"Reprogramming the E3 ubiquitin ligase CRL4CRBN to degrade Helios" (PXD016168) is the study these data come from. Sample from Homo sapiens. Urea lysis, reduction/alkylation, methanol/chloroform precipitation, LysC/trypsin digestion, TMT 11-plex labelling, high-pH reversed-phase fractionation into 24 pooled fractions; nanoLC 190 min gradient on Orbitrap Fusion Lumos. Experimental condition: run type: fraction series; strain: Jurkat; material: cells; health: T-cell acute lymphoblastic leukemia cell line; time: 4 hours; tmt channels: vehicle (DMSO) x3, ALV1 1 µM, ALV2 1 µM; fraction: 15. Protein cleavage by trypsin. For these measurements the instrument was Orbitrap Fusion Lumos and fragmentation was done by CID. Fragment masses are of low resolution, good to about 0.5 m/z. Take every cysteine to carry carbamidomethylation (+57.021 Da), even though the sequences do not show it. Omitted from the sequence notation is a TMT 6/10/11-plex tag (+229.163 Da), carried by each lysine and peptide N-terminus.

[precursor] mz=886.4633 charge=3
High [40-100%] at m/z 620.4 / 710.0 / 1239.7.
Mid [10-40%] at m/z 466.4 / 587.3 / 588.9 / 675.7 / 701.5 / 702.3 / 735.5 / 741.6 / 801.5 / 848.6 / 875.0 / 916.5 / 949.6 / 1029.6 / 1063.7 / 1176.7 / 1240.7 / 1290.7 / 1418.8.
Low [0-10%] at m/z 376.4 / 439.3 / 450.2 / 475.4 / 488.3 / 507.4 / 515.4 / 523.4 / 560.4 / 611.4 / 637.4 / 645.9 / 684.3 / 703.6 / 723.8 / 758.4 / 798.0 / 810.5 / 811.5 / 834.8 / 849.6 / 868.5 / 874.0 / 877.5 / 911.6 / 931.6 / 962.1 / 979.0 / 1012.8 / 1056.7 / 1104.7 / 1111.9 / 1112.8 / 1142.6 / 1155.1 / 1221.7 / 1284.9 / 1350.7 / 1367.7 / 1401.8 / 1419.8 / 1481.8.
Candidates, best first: {"YNLDLTNLNQPLLDVDHTSSR": "99%"}
Formula: C112[13C]4H186N31[15N]O39; Intensity explained: 75%; Bond coverage: 16 of 20; Order not fixed by the main ion series: Y1-N2, L3-D4, S19-R21
Fragment ions:
m/z 450.2: y4
m/z 587.3: y5 +H
m/z 702.3: y6 +D
m/z 801.5: y7 +V
m/z 916.5: y8 +D
m/z 1029.6: y9 +L
m/z 515.4: y9(2+)
m/z 1142.6: y10 +L
m/z 1239.7: y11 +P
m/z 1367.7: y12 +Q
m/z 1481.8: y13 +N
m/z 741.6: y13(2+)
m/z 798.0: y14(2+) +L
m/z 962.1: y17(2+) +LTN
m/z 507.4: b2 +YN
m/z 735.5: b4 +LD
m/z 848.6: b5 +L
m/z 949.6: b6 +T
m/z 1063.7: b7 +N
m/z 1176.7: b8 +L
m/z 588.9: b8(2+)
m/z 1290.7: b9 +N
m/z 1418.8: b10 +Q
m/z 710.0: b10(2+)
m/z 758.4: b11(2+) +P
m/z 1104.7: b17(2+)
m/z 1155.1: b18(2+) +T
m/z 1221.7: y11-H2O
m/z 611.4: y11-H2O(2+)
m/z 931.6: b6-H2O
m/z 1401.8: b10-NH3
m/z 620.4: b3 or y11(2+)
m/z 849.6: b5 isotope
m/z 1240.7: y11 isotope
m/z 1419.8: b10 isotope